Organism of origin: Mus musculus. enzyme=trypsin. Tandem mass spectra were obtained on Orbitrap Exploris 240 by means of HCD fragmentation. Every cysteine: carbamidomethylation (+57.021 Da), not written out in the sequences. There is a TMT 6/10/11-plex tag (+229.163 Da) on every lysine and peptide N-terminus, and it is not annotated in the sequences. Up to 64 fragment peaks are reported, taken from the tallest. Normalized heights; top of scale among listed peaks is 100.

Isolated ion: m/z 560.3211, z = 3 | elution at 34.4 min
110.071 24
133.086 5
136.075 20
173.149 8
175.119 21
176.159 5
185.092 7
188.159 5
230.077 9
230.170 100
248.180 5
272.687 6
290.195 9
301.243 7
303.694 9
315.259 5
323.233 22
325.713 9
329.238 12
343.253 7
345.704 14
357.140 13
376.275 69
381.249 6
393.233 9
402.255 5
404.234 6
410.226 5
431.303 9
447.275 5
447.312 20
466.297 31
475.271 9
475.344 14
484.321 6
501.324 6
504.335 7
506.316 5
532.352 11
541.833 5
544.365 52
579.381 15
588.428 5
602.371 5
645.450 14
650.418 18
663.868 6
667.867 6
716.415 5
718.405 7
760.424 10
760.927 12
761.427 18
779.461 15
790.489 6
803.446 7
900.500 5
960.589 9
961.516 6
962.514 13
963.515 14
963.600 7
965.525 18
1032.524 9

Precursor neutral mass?
M = (m/z − 1.00728) × 3 = 1677.941 Da.

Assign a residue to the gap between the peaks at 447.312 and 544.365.
Measured gap 97.053 versus residue mass 97.053: a match to proline (P).

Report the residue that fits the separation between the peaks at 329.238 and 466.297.
Gap of 137.059 observed, consistent with residue mass 137.059 for histidine (H).

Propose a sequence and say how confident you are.
VHLAEPSGDPAK 99%

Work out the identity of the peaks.
230.170 [whole tag], 376.275 [y1], 544.365 [y3], 466.297 [b2], 110.071 [immonium H], 447.312 [y2], 650.418 [b4], 779.461 [b5], 579.381 [b3], 357.140 [int PSGD], 329.238 [b1], 290.195 [b3^2], 325.713 [b4^2], 803.446 [y6], 301.243 [a1], 272.687 [y3^2], 716.415 [y5], 900.500 [y7]